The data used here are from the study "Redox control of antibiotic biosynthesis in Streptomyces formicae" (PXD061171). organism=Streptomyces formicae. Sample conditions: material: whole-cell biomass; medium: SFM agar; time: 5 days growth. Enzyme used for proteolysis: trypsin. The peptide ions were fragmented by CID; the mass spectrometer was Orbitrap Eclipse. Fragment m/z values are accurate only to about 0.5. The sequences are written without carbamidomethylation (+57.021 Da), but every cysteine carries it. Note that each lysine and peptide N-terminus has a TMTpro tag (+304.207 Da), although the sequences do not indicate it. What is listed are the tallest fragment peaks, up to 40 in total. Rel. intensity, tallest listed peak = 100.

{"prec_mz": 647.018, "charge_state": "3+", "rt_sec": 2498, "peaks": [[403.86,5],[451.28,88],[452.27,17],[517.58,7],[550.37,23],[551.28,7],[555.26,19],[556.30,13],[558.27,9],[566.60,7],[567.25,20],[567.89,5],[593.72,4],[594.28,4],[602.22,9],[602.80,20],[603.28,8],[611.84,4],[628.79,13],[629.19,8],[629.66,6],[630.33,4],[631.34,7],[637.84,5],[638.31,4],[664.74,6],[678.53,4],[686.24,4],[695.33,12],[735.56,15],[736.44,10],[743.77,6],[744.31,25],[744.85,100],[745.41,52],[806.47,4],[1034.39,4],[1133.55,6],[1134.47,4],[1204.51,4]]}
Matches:
* LATEADGAAVADVYLR (confidence 90%)
Chemical formula: C79[13C]7H140N20[15N]2O28; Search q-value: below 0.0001; Source protein: N-acetyltransferase domain-containing protein (KY5_1934, A0A291Q5R8); Neutral mass: 1938.032 Da
Peak identities:
451.28	y3
452.27	y3 isotope
550.37	y4
551.28	y4 isotope
602.22	b10^2 or y12-H2O^2
628.79	b11-H2O^2
637.84	b11^2
695.33	b12^2
744.85	b13^2
1034.39	y10